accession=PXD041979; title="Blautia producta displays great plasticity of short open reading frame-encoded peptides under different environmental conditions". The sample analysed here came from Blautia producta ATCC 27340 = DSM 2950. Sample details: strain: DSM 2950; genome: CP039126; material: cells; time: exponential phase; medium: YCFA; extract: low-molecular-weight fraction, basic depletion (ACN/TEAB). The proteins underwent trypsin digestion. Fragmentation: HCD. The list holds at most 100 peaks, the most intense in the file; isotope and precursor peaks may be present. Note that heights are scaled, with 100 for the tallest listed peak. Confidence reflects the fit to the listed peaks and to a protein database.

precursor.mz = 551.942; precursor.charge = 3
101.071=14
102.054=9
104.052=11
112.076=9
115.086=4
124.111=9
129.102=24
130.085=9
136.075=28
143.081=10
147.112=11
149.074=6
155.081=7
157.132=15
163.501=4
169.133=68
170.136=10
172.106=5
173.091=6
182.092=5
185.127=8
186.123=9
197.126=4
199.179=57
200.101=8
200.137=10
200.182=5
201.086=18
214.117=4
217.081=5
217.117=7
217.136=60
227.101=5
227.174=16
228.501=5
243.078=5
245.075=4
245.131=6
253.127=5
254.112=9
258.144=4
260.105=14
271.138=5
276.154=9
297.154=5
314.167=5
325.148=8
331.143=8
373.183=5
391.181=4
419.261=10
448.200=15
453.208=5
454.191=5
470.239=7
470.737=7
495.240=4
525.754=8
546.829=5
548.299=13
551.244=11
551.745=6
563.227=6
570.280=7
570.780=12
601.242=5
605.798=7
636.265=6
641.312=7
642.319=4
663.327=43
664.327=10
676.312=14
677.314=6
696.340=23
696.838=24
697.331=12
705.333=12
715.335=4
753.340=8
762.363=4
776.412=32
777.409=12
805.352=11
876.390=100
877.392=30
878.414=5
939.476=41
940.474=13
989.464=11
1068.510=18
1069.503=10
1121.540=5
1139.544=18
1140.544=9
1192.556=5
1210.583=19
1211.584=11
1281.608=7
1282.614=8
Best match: LMQAAAEYLDESGKK 0.99
Modifications: none | Elemental formula: C71H116N18O25S | Intensity explained: 47% | Backbone bonds with an ion: 11 of 14 | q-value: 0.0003 | From protein: N-acetyltransferase (GXM18_06455, A0ABX6J514) | Residues: 53-67 | Protein's organism: Blautia producta
Assigned peaks: 147.112 y1, 419.261 y4, 548.299 y5, 663.327 y6, 776.412 y7, 939.476 y8, 470.239 y8++, 1068.510 y9, 1139.544 y10, 570.280 y10++, 1210.583 y11, 605.798 y11++, 1281.608 y12, 641.312 y12++, 705.333 y13++, 245.131 b2, 373.183 b3, 715.335 b7, 878.414 b8, 129.102 y1-H2O, 130.085 y1-NH3, 525.754 y9-H2O++, 1121.540 y10-H2O, 1192.556 y11-H2O, 696.340 y13-H2O++, 696.838 y13-NH3++, 762.363 y14-NH3++, 697.331 b7-H2O, 217.136 a2, 214.117 internal-AAA, 271.138 internal-QAA, 331.143 internal-MQA, 101.071 imm(Q), 102.054 imm(E), 104.052 imm(M), 136.075 imm(Y), 470.737 y8++ isotope, 664.327 y6 isotope, 777.409 y7 isotope, 940.474 y8 isotope, 1140.544 y10 isotope, 1211.584 y11 isotope, 1282.614 y12 isotope
Looks chimeric with: LIAELDGDEK (2+, m/z 551.79): 227.174 b2, 276.154 y2, 391.181 y3, 448.200 y4, 563.227 y5, 676.312 y6, 805.352 y7, 876.390 y8